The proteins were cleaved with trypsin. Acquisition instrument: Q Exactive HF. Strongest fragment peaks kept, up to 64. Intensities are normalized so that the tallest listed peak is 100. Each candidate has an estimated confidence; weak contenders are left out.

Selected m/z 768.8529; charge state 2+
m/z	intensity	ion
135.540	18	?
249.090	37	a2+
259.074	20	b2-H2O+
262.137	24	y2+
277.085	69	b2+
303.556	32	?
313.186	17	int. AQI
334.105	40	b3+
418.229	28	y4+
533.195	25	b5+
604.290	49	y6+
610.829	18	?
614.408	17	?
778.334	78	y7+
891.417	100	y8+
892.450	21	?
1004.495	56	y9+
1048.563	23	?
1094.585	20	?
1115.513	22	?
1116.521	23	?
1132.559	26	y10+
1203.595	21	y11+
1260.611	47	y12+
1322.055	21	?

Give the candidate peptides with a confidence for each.
M[Oxidation]EGAQILC[Propionamide]GEGVDK 0.99

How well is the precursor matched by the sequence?
The calculated value is m/z 768.8553, and the resulting error is -3.1 ppm.